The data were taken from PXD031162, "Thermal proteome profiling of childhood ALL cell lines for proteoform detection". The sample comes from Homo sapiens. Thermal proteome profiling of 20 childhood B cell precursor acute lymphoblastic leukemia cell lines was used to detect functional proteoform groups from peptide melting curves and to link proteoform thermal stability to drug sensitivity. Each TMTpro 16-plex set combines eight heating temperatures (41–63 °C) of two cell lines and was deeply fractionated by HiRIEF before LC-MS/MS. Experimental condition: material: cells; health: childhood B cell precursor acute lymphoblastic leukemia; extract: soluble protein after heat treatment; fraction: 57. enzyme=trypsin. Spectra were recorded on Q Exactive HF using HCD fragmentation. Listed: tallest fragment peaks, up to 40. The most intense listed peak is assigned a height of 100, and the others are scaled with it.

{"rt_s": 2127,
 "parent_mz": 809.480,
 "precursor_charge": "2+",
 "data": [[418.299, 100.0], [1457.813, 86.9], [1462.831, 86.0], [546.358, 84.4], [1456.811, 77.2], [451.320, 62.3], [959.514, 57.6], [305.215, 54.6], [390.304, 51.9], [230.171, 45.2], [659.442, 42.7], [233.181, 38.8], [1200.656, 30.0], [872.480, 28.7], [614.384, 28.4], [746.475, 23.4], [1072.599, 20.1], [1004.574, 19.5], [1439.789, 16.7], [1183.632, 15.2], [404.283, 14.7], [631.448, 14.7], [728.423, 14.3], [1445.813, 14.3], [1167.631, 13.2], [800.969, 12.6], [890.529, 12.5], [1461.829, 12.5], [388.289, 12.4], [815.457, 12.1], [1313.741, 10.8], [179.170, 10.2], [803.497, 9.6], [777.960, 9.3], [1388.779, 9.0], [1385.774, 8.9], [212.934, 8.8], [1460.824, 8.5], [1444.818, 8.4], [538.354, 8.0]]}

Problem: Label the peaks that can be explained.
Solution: y1 +K(tmtpro) 451.320, y2 +Y 614.384, y3 +N 728.423, y4 +S 815.457, y5 +G 872.480, y6 +S 959.514, y7 +I 1072.599, y8 +Q 1200.656, b1 +(tmtpro)-I 418.299, b2 +Q 546.358, b3 +I 659.442, b4 +S 746.475, b5 +G 803.497, b6 +S 890.529, b7 +N 1004.574, b8 +Y 1167.631, y8-NH3 1183.632, a1 390.304, a3 631.448, precursor-NH3++ 800.969, cleaved tag 305.215

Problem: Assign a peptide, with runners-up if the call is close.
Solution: (tmtpro)-IQISGSNYK(tmtpro)
Estimated probability: 0.99